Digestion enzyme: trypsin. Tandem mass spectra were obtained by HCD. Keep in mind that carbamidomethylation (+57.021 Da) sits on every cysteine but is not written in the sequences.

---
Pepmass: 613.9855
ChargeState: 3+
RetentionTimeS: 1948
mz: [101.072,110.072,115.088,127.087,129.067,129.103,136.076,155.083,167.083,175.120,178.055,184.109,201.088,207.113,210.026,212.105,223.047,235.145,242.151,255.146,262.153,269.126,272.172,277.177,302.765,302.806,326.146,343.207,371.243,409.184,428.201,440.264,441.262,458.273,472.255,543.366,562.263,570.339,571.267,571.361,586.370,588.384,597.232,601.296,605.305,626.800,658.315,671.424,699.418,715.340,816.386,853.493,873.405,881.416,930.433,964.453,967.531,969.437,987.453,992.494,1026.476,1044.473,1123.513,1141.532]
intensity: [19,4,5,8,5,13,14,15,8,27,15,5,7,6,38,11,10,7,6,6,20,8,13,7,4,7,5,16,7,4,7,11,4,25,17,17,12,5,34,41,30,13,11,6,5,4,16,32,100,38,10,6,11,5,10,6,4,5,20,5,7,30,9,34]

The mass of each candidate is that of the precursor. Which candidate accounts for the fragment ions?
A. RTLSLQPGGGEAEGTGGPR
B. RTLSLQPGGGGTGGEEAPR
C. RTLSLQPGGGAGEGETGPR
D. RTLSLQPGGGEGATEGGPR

Answer: B, RTLSLQPGGGGTGGEEAPR. The b and y ions that match come to 14 for A, 20 for B, 14 for C and 14 for D.

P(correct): 99%
Labelled peaks:
101.072 imm(Q)
127.087 int(PG-CO)
155.083 int(PG)
175.120 y1+
201.088 int(EA)
212.105 int(PGG)
242.151 int(LQ)
255.146 y2-NH3+
269.126 int(PGGG)
272.172 y2+
277.177 b5-H2O++
326.146 int(PGGGG)
343.207 y3+
371.243 b3+
428.201 y9-H2O++
440.264 b4-H2O+
458.273 b4+
472.255 y4+
543.366 a5+
562.263 y13-H2O++
571.267 y13++
571.361 b5+
601.296 y5+
658.315 y6+
671.424 a6+
699.418 b6+
715.340 y7+
816.386 y8+
853.493 b8+
873.405 y9+
930.433 y10+
967.531 b10+
969.437 y11-H2O+
987.453 y11+
1026.476 y12-H2O+
1044.473 y12+
1123.513 y13-H2O+
1141.532 y13+